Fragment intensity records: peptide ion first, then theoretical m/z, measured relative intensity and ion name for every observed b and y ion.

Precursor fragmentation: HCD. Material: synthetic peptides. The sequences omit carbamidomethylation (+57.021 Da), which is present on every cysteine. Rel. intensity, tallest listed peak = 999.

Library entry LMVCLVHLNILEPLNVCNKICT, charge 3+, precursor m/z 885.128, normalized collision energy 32
120.066 50 y1
245.132 761 b2
280.096 968 y2
344.200 169 b3
393.180 51 y3
427.225 39 b7++
483.767 35 b8++
504.231 119 b4
521.275 210 y4
540.788 667 b9++
597.330 369 b10++
609.802 498 y10++
617.315 171 b5
635.318 246 y5
653.872 40 b11++
716.383 175 b6
795.349 670 y6
853.442 364 b7
894.417 268 y7
966.526 490 b8
1008.460 505 y8
1075.577 35 y18++
1080.569 999 b9
1121.544 139 y9
1187.644 42 b20++
1193.653 898 b10
1218.597 711 y10
1306.737 375 b11
1347.640 110 y11
1435.780 743 b12

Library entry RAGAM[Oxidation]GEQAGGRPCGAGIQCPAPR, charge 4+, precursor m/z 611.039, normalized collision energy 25
220.634 167 y4++
345.155 329 b7++
364.679 289 y6++
409.185 207 b8++
440.262 837 y4
444.703 445 b9++
503.239 274 b5
560.261 222 b6
600.292 636 y5
667.965 220 b20+++
689.304 219 b7
728.351 472 y6
772.346 366 b16++
777.375 883 y15++
800.857 999 b17++
812.893 606 y16++
817.362 171 b8
857.399 610 b18++
876.923 493 y17++
921.428 355 b19++

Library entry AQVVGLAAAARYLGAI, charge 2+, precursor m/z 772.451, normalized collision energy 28
132.102 114 y1
200.103 999 b2
203.139 56 y2
260.160 72 y3
299.171 958 b3
373.245 44 y4
398.240 214 b4
455.261 113 b5
504.801 133 b11++
536.308 35 y5
568.345 194 b6
586.333 85 b12++
623.369 14 y13++
639.382 155 b7
642.875 23 b13++
671.385 76 b14++
692.409 157 y6
706.904 38 b15++
710.420 114 b8
763.446 375 y7
781.457 66 b9
834.483 426 y8
852.494 24 b10
905.520 735 y9
976.557 810 y10
1008.595 108 b11
1089.641 224 y11
1146.663 902 y12
1171.658 112 b12
1245.731 491 y13
1284.742 143 b13
1341.764 44 b14
1344.800 187 y14
1412.801 27 b15

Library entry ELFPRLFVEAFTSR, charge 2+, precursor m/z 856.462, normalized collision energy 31
175.119 272 y1
243.134 205 b2
262.151 30 y2
390.202 25 b3
566.313 40 b9++
581.304 388 y5
601.832 29 b10++
643.356 39 b5
661.864 354 y11++
710.347 57 y6
735.399 134 y12++
791.941 999 y13++
809.415 57 y7
956.484 214 y8
1002.577 41 b8
1069.568 237 y9
1131.620 312 b9
1202.657 150 b10
1349.725 104 b11

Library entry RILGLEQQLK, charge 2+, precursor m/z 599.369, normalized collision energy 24
147.113 687 y1
260.197 476 y2
383.277 58 b3
388.255 225 y3
405.745 206 b7++
440.298 66 b4
469.775 528 b8++
516.314 314 y4
526.317 321 b9++
553.382 254 b5
645.357 84 y5
682.425 716 b6
810.483 403 b7
815.462 90 y7
938.542 999 b8
1041.630 102 y9
1051.626 961 b9

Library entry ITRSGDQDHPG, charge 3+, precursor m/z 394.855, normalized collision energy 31
173.092 999 y2
310.151 59 y3
363.146 27 y7++
425.178 50 y4
484.713 85 y9++
515.294 22 b5
535.237 705 y10++
553.237 72 y5
630.321 74 b6
812.317 15 y8
873.406 49 b8

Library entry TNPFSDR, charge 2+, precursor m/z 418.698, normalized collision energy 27
175.119 74 y1
216.098 245 b2
290.146 10 y2
311.153 666 y5++
313.151 2 b3
368.175 16 y6++
377.178 111 y3
460.219 2 b4
524.246 143 y4
621.299 999 y5
735.342 9 y6

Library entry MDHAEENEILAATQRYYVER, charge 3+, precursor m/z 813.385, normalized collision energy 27
175.119 97 y1
384.134 323 b3
455.171 143 b4
535.216 26 b9++
584.213 91 b5
628.823 41 y10++
685.365 62 y11++
713.256 56 b6
729.357 48 y5
741.907 55 y12++
806.428 68 y13++
863.450 225 y14++
927.971 354 y15++
992.492 855 y16++
1028.011 999 y17++
1096.540 88 y18++
1154.054 56 y19++

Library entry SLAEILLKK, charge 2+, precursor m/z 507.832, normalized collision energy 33
147.113 81 y1
201.123 534 b2
272.160 124 b3
275.208 187 y2
307.734 11 y5++
372.255 12 y6++
388.292 144 y3
401.203 81 b4
407.773 165 y7++
464.315 90 y8++
501.376 169 y4
514.287 42 b5
614.460 229 y5
627.371 22 b6
740.455 5 b7
743.503 274 y6
814.540 999 y7
927.624 14 y8

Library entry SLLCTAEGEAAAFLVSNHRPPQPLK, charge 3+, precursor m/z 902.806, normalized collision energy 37
147.113 344 y1
201.123 999 b2
260.197 57 y2
314.207 205 b3
357.250 218 y3
575.286 50 b5
587.328 95 y10++
636.862 57 y11++
679.414 524 y6
693.404 58 y12++
766.938 99 y13++
835.515 223 y7
837.976 109 y15++
873.494 76 y16++
966.526 148 y18++
972.574 223 y8
1031.047 69 y19++
1066.566 120 y20++
1086.617 161 y9
1117.090 120 y21++
1173.649 483 y10
1197.105 58 y22++
1253.647 65 y23++
1272.717 320 y11
1385.801 158 y12
1532.870 164 y13
1603.907 125 y14

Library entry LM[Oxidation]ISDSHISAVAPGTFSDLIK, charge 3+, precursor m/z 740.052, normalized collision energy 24
147.113 34 y1
260.197 14 y2
261.127 309 b2
373.281 20 y3
374.211 62 b3
400.684 74 b7++
412.232 4 y7++
457.226 75 b8++
461.243 22 b4
488.308 8 y4
489.269 999 y9++
500.742 106 b9++
524.787 212 y10++
536.261 349 b10++
574.322 6 y11++
575.340 26 y5
585.795 325 b11++
621.313 262 b12++
669.840 13 b13++
722.408 41 y6
748.874 5 b15++
778.428 4 y15++
800.361 32 b7
821.944 13 y16++
823.456 39 y7
879.457 9 y17++
880.477 94 y8
913.445 26 b8
922.973 76 y18++
977.530 662 y9
979.515 314 y19++
1000.477 10 b9
1048.567 145 y10
1053.033 24 y20++
1071.514 66 b10
1147.636 37 y11
1170.582 85 b11
1218.673 20 y12
1241.620 181 b12
1305.705 56 y13
1418.789 8 y14

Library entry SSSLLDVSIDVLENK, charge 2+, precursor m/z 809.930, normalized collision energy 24
147.113 44 y1
175.071 29 b2
261.156 195 y2
262.103 127 b3
375.187 281 b4
390.198 133 y3
488.271 209 b5
503.282 202 y4
602.351 107 y5
603.298 226 b6
622.840 31 y11++
679.382 53 y12++
702.367 193 b7
717.378 353 y6
722.898 31 y13++
789.399 150 b8
830.462 497 y7
902.483 61 b9
917.494 999 y8
1016.562 396 y9
1116.578 46 b11
1131.589 902 y10
1229.662 25 b12
1244.673 503 y11
1357.757 40 y12
1444.789 29 y13